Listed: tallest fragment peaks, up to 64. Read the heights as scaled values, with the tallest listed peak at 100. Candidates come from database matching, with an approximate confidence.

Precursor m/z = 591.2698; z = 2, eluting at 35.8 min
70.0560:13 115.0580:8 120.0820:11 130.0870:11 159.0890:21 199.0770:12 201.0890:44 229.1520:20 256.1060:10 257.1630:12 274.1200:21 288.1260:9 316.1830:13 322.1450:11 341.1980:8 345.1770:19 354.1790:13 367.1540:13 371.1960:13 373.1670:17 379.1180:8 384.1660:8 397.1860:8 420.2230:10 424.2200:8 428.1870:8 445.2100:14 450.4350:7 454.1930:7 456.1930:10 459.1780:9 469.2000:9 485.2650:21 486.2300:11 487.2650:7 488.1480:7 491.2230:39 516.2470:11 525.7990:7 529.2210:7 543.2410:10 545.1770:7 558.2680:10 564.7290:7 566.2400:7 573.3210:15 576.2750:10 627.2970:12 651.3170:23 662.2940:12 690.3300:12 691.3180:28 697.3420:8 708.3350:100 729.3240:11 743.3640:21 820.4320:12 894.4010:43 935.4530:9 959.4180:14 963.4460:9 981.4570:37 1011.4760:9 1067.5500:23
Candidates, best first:
1) AESWGGKENGF, fairly high, 95%
Elemental formula: C52H72N14O18
Monoisotopic mass: 1180.5149 Da
Mass error: +8.6 ppm
Explained intensity: 45%
From protein: E3 ubiquitin-protein ligase HUWE1 (HUWE1, Q7Z6Z7)
Protein positions: 167-177
Protein's organism: Homo sapiens
Neutral mass: 1180.525 Da
Annotated peaks: 120.0820 (immonium F); 159.0890 (immonium W); 201.0890 (b2); 274.1200 (internal SW); 288.1260 (b3); 456.1930 (b4-H2O); 491.2230 (y9++); 576.2750 (y5-H2O); 651.3170 (y6); 690.3300 (y7-H2O); 691.3180 (y7-NH3); 708.3350 (y7); 894.4010 (y8); 959.4180 (b9); 963.4460 (y9-H2O); 981.4570 (y9)

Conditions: Origin (species): Homo sapiens. Recorded for this sample: strain: LCL 721.220; material: B-lymphoblast cell line; genotype: HLA-B*44:05 with tapasin; extract: MHC class I immunoaffinity purified peptides, acid eluted; fraction: 4. Protease digestion: not performed. Source instrument: TripleTOF 5600.